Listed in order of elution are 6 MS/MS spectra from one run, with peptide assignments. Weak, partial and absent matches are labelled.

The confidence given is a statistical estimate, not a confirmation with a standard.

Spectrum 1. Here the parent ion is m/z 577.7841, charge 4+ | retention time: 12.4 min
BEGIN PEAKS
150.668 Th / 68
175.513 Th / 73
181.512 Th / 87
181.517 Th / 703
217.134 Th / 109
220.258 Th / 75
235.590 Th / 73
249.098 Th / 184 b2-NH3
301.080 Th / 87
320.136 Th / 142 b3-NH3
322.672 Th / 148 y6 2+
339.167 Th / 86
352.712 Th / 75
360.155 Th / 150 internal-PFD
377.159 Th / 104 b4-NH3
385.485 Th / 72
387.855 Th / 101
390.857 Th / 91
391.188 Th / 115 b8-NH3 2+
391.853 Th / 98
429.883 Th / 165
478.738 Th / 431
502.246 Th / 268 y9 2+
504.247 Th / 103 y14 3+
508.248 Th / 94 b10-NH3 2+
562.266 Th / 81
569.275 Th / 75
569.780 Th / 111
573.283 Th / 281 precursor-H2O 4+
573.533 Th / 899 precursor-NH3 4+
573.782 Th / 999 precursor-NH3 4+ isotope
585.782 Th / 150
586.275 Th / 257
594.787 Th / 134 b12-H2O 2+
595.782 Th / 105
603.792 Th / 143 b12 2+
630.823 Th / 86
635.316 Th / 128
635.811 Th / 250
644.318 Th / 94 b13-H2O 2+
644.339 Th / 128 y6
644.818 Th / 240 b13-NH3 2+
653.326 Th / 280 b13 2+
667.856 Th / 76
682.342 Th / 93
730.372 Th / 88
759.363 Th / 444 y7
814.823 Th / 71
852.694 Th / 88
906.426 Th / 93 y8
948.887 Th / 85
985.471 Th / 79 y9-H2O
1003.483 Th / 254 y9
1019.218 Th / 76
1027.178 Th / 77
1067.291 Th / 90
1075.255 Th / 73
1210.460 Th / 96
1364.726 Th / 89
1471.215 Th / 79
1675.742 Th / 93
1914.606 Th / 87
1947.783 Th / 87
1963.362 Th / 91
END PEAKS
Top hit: QHAGPVHAPHSSVPFDGTTTHK
Estimated confidence: good
Modified residues: none
Intensity explained: 51%
Cleavages seen: 6 of 21
Protein: Uncharacterized protein (CHLRE_14g613550v5, A0A2K3CXE3)
Stretches of unproven order: Q1-A8, P9-S12, G17-K22

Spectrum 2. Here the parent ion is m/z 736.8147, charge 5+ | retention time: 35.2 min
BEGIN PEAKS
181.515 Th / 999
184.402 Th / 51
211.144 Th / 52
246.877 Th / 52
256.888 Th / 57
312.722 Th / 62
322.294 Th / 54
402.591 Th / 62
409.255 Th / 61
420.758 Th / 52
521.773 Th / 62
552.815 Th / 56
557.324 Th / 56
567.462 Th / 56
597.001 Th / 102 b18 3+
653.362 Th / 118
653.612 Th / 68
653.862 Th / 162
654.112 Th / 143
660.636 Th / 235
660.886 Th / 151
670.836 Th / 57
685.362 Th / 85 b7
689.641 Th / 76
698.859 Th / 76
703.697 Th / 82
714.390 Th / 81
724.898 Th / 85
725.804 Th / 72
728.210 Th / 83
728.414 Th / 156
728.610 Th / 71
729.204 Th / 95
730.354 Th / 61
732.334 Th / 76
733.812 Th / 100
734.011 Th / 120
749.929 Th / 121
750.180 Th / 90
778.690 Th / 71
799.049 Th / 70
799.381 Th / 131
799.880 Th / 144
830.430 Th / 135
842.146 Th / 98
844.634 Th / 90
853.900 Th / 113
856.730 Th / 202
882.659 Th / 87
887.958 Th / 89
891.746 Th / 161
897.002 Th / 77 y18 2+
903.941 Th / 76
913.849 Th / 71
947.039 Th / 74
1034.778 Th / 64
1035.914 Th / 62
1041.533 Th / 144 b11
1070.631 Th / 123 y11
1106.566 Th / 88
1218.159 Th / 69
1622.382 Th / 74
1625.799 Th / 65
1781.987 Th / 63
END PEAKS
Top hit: TRGALADVAADVAARPPRVPGLSRPDAAAALLSGQLR
Estimated confidence: tentative

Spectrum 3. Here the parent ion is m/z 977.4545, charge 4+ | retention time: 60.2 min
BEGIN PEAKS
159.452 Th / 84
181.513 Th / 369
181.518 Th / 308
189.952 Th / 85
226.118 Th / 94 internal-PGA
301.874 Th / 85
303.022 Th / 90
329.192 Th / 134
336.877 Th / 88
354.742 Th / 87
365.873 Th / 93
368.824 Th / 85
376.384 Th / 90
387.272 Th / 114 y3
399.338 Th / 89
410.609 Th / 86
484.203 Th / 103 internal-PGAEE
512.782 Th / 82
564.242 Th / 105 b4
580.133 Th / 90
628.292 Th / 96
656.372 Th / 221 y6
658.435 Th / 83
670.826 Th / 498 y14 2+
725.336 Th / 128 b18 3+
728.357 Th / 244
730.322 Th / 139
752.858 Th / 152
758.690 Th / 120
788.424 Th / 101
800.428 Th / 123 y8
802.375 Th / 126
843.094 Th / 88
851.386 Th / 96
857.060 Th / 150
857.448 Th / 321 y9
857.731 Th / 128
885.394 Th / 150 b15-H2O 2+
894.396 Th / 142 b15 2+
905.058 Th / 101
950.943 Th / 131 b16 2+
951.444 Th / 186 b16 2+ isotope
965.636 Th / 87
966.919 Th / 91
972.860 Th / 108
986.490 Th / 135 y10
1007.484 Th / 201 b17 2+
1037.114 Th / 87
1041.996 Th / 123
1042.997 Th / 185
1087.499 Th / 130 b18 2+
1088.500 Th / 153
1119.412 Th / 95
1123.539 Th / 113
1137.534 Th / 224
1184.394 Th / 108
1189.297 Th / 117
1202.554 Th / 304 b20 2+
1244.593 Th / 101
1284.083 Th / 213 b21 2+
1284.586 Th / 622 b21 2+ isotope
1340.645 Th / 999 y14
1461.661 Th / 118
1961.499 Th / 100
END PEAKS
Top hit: REYDKAVSC[Carbamidomethyl]YGELESLLC[Carbamidomethyl]VMYPGAEEGGSPGDVLR
Estimated confidence: good
Modified residues: carbamidomethylation on C9 and carbamidomethylation on C18
Intensity explained: 48%
Cleavages seen: 12 of 34
Protein: Uncharacterized protein (CHLRE_17g740261v5, A0A2K3CRP4)
Stretches of unproven order: R1-D4, K5-S15, V19-M20, P22-E25, G28-S29, P30-D32, V33-R35

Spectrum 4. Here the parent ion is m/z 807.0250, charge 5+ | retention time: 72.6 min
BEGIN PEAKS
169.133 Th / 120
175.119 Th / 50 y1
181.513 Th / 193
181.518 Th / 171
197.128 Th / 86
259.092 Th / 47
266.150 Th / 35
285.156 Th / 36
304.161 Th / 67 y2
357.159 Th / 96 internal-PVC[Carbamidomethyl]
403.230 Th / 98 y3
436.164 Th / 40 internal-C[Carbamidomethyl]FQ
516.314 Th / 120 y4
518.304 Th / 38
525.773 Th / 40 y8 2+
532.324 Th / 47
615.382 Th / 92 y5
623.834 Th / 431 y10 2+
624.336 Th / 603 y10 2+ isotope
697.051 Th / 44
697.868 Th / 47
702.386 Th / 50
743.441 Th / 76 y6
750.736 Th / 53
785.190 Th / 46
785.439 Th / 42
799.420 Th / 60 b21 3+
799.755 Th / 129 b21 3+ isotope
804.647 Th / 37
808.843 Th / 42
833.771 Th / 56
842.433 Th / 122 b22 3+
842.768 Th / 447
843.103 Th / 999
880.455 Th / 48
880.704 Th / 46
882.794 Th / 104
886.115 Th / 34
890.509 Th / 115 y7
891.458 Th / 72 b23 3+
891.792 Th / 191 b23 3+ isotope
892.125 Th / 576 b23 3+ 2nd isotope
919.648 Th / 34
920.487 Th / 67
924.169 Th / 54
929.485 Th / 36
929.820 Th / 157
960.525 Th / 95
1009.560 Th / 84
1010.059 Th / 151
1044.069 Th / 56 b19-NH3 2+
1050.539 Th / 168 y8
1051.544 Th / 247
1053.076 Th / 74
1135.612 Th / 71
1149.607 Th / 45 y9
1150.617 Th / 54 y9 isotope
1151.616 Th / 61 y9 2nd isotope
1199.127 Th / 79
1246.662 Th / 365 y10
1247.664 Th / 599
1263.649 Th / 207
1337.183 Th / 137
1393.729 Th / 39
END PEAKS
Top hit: KDINLILSHIDVDRDGLVSYEEFIPVC[Carbamidomethyl]FQVLVER
Estimated confidence: good
Modified residues: carbamidomethylation on C27
Intensity explained: 43%
Cleavages seen: 13 of 33
Stretches of unproven order: K1-E21

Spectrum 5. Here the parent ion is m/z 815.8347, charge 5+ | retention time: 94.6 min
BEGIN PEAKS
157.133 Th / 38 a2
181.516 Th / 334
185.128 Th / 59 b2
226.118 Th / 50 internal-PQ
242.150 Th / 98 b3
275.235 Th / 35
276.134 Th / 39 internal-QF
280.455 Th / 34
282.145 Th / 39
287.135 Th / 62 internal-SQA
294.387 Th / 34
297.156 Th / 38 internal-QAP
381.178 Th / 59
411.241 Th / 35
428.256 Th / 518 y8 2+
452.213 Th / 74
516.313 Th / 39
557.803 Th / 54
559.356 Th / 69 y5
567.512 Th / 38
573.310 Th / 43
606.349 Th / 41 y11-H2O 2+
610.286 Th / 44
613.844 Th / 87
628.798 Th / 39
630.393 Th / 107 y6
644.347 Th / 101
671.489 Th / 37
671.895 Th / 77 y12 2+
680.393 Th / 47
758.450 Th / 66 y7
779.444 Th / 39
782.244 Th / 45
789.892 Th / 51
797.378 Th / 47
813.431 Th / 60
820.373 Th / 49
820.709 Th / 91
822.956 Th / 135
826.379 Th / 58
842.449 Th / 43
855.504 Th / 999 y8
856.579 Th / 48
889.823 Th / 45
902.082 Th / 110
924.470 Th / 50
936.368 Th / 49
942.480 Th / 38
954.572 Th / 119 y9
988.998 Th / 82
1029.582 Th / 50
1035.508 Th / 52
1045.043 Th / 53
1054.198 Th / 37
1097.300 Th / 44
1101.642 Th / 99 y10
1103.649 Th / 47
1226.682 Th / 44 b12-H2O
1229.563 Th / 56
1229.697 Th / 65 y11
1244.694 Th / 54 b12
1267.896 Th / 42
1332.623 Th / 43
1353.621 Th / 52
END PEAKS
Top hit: ALGLTTLQM[Oxidation]VSLISQAPTTPDGMVQYIQFVPQAASIIR
Estimated confidence: good
Modified residues: oxidation on M9
Intensity explained: 50%
Cleavages seen: 11 of 37
Stretches of unproven order: A1-L2, L4-L12, I13-Y26, A34-R38

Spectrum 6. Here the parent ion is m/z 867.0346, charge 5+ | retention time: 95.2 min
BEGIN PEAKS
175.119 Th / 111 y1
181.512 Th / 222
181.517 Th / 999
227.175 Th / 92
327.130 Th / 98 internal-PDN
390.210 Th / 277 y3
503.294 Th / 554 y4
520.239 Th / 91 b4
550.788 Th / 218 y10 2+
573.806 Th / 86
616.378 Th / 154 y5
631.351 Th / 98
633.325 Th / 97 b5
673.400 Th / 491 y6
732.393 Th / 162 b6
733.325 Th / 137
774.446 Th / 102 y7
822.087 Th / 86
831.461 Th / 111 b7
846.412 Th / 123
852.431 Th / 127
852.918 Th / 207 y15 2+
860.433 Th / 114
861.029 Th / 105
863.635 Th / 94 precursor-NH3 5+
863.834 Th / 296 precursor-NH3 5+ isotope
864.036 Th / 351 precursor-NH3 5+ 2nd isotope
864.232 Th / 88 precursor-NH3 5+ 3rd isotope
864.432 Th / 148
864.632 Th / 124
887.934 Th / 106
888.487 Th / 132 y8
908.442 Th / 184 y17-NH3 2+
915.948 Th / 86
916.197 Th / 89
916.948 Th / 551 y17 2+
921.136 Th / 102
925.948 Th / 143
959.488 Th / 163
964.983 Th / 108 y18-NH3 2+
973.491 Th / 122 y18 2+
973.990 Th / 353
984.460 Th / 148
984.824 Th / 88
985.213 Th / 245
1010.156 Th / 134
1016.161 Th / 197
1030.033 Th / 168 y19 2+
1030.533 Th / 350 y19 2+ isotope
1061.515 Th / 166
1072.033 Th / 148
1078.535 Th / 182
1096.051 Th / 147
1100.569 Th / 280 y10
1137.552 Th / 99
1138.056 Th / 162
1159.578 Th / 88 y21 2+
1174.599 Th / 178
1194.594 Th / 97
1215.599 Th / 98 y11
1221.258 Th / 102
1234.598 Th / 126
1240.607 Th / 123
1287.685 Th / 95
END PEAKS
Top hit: FKDEIVVNDILGNADELQQMLLGAFRDADPDNTGLLSQR
Estimated confidence: good
Modified residues: none
Intensity explained: 48%
Cleavages seen: 18 of 38
Stretches of unproven order: F1-E4, N8-Q18, Q19-M20, G23-A24, F25-A28, P30-D31, S37-Q38

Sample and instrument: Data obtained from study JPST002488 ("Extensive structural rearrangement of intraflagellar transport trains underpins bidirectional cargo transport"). Sample from Chlamydomonas reinhardtii. The protein sample was treated with trypsin for digestion. The spectra were recorded on Orbitrap Eclipse.